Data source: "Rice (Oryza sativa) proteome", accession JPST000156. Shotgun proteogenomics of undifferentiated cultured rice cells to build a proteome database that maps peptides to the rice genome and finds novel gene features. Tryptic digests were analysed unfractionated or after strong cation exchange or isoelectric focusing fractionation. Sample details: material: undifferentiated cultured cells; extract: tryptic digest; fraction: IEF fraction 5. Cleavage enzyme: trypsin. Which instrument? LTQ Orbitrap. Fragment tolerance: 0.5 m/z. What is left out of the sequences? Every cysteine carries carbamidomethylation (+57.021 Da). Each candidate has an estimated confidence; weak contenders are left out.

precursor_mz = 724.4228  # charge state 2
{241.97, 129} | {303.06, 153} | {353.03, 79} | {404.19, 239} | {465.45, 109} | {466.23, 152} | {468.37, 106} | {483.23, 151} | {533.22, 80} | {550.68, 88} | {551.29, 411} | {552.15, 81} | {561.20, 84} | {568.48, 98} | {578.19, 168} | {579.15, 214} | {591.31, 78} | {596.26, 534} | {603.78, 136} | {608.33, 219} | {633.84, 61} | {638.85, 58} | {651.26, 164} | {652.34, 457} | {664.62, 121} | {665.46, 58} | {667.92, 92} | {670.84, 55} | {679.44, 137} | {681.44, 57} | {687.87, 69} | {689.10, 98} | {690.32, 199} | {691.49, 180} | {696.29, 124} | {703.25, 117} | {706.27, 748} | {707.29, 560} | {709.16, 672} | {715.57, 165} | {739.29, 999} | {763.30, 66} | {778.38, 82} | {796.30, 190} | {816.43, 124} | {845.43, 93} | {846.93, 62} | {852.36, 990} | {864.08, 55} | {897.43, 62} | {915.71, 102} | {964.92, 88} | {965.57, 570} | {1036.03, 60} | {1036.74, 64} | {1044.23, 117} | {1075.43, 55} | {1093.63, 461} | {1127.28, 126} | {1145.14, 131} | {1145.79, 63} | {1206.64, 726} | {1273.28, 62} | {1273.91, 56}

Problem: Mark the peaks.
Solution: 303.06 y3 +GAR, 404.19 y4 +T, 551.29 y5 +F, 652.34 y6 +T, 739.29 y7 +S, 852.36 y8 +I, 965.57 y9 +L, 1036.74 y10 +A, 1093.63 y11 +G, 1206.64 y12 +L, 603.78 y12²⁺, 667.92 y13²⁺ +Q, 241.97 b2 +LQ, 483.23 b5 +LGA, 596.26 b6 +L, 709.16 b7 +I, 796.30 b8 +S, 897.43 b9 +T, 1145.79 b11 +FT, 533.22 y5-H2O, 1075.43 y11-H2O, 466.23 b5-NH3, 578.19 b6-H2O, 579.15 b6-NH3, 778.38 b8-H2O, 681.44 a7, 715.57 prec-H2O²⁺, 552.15 y5 M+1

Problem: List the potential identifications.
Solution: LQLGALISTFTGAR (confidence 0.99)

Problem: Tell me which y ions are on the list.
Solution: y3, y4, y5, y6, y7, y8, y9, y10, y11, y12 and y13.